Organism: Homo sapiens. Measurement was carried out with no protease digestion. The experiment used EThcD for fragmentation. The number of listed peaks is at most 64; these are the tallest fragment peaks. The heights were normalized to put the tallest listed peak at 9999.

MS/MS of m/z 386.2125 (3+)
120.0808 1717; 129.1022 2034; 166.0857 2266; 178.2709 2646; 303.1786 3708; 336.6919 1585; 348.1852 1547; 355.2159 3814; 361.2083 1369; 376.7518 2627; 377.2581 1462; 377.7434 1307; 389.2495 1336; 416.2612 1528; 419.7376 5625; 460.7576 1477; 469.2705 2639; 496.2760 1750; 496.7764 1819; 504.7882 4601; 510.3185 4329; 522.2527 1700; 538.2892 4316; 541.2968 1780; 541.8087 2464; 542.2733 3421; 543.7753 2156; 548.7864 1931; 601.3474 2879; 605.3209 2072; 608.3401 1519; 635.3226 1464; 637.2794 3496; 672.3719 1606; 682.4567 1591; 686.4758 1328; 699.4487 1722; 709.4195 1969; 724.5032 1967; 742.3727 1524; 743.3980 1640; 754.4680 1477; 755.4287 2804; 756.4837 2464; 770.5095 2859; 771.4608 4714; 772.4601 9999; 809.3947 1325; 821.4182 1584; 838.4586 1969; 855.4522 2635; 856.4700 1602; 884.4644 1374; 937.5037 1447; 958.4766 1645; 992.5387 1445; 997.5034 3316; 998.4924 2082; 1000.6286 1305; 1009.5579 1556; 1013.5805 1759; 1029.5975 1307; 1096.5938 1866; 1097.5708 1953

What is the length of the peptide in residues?
The peptide is 9 residues long.

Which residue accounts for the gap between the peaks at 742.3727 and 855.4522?
The gap comes to 113.0795. The residue that fits is leucine or isoleucine (L/I), residue mass 113.0841.

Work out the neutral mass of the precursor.
1155.616 Da = 3 × (m/z − 1.00728).

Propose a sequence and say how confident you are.
ERIHREVAF
Match confidence: 0.99

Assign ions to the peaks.
y1 = 166.09, z5 = 605.32, z6 = 742.37, z7 = 855.45, b7^2 = 460.76, b8^2 = 496.28, c2 = 303.18, c3 = 416.26, c5 = 709.42, c5^2 = 355.22, c6 = 838.46, c6^2 = 419.74, c7^2 = 469.27, c8^2 = 504.79, y8-18 = 1009.56, z7+1 = 856.47, imm(F) = 120.08, b8^2 M+1 = 496.78

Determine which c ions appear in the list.
c2, c3, c5, c6, c7 and c8.